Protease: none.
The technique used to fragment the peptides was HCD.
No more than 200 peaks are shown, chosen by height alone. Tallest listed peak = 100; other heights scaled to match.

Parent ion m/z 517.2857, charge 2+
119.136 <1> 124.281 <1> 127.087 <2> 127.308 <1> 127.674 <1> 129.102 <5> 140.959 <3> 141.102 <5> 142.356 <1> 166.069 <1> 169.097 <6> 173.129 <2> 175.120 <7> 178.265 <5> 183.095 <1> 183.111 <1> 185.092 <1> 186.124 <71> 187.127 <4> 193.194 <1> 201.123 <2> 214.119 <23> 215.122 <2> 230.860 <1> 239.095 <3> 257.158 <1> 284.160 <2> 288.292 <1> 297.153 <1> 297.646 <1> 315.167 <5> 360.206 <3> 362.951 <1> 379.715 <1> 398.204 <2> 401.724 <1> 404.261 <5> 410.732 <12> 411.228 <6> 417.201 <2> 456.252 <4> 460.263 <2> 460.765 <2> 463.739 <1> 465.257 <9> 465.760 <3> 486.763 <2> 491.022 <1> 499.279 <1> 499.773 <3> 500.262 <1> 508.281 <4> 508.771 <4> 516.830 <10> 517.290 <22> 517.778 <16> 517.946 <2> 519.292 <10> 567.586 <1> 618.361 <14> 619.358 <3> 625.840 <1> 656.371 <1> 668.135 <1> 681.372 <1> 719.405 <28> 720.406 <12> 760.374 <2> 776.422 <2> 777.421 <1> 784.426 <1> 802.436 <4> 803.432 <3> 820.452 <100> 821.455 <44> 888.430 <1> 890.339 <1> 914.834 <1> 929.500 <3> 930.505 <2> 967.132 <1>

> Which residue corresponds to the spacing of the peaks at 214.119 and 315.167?
The gap is 101.048, which matches threonine (T), residue mass 101.048.

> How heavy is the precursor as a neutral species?
By the relation M = (m/z − 1.00728) × 2, M is 1032.557 Da.

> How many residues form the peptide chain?
A total of 9 residues.

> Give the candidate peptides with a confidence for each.
NVTTVDTKR (99%)

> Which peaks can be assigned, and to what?
175.120 -> y1, 404.261 -> y3, 519.292 -> y4, 618.361 -> y5, 719.405 -> y6, 360.206 -> y6++, 820.452 -> y7, 410.732 -> y7++, 460.263 -> y8++, 214.119 -> b2, 315.167 -> b3, 802.436 -> y7-H2O, 401.724 -> y7-H2O++, 297.153 -> b3-H2O, 398.204 -> b4-H2O, 186.124 -> a2, 508.281 -> p-H2O++, 508.771 -> p-NH3++, 517.290 -> p++, 173.129 -> VT-CO internal, 183.111 -> VT-H2O internal, 201.123 -> VT internal, 417.201 -> TTVD internal, 187.127 -> a2 M+1, 215.122 -> b2 M+1, 460.765 -> y8++ M+1, 720.406 -> y6 M+1, 821.455 -> y7 M+1

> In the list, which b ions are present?
b2 and b3.

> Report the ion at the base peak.
The peak at m/z 820.452 belongs to y7, i.e. the last 7 residues (TTVDTKR), charge 1+.

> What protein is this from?
Chloride intracellular channel protein 1 (CLIC1, O00299), residues 42 to 50.

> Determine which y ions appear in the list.
y1, y3, y4, y5, y6, y7 and y8.